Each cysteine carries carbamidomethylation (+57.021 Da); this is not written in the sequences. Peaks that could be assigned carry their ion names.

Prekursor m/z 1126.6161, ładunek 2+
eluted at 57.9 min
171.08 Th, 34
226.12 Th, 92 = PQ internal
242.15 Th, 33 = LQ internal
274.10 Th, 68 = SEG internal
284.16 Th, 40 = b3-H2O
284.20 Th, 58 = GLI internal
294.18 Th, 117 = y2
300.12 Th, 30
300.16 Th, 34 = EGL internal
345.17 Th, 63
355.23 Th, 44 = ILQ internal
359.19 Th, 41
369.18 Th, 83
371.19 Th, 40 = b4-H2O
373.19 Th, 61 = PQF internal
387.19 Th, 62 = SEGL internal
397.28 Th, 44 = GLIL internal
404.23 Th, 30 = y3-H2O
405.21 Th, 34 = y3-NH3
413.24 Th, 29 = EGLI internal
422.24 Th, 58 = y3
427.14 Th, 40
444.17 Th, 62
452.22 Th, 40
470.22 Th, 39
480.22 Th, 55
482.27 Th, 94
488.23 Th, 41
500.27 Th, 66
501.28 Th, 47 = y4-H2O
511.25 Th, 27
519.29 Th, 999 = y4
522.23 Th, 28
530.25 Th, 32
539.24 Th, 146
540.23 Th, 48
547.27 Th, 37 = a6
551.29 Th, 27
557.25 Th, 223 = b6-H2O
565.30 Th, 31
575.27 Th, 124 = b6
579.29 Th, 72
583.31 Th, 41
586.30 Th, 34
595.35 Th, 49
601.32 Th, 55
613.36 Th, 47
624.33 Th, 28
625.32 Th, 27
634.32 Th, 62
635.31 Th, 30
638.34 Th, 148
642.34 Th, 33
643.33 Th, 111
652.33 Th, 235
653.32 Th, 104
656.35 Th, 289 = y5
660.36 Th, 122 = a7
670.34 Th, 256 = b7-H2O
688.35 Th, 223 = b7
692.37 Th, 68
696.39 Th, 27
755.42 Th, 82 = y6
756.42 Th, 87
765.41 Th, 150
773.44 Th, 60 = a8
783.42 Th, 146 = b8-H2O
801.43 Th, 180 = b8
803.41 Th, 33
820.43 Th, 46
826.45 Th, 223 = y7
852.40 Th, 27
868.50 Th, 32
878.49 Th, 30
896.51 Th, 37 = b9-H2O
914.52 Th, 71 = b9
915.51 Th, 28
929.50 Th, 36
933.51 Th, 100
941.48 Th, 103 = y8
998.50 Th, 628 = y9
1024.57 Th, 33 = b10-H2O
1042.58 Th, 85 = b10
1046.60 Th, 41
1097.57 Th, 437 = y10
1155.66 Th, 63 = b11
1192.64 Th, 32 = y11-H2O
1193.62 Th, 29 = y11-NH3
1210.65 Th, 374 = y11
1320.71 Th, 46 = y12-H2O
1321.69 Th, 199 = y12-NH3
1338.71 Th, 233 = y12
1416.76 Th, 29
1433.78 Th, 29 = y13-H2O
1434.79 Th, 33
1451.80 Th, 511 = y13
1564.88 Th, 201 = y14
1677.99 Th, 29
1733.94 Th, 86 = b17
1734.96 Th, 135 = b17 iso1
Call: LSTSEGLILQLVGDAVHPQFK
Reliability: 99%
Modifications: none
Formula: C102H166N26O31
Theoretical neutral mass: 2251.2212 Da
Precursor mass error: -1.6 ppm
Explained intensity: 71%
Protein's organism: Homo sapiens

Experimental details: Taxonomy: Homo sapiens. Note that fragmentation was by HCD.